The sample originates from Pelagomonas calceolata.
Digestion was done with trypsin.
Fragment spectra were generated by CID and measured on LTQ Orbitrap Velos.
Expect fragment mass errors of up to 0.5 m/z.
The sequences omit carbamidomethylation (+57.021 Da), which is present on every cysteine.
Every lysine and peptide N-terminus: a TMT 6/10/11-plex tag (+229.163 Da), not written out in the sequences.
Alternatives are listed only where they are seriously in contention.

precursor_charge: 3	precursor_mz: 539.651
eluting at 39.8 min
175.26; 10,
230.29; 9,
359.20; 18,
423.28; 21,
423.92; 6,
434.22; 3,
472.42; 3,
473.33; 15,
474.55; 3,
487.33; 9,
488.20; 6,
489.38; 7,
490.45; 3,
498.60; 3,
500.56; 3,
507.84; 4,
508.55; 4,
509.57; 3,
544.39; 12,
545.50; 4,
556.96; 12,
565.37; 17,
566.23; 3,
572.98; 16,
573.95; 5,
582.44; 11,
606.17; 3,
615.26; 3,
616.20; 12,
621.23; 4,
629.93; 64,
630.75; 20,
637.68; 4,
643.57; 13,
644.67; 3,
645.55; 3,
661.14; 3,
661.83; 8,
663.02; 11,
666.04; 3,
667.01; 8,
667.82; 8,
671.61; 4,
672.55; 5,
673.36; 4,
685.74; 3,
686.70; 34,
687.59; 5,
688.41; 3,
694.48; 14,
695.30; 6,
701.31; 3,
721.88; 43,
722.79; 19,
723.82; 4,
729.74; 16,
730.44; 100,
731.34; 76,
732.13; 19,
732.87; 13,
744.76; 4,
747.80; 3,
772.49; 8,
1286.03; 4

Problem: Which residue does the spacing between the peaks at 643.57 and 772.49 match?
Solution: That is a gap of 128.92, so it matches glutamate (E) (residue mass 129.04).

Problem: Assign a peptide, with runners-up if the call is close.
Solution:
- GGEAVEKELAR: secure, 99%

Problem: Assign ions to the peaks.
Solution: b8^2 = 629.93, b10^2 = 721.88, b9^2 = 686.70, y5^2 = 423.28, y3 = 359.20, b7^2 = 565.37, y8^2 = 572.98, b3 = 473.33, b5 = 643.57, b4 = 544.39, y1 = 175.26, b6 = 772.49, b4 M+1 = 545.50, y9^2 = 637.68, y10^2 = 666.04, b5 M+1 = 644.67

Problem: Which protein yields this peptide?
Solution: Thioredoxin domain-containing protein (PECAL_3P26480, A0A8J2WXP1), residues 104 to 114.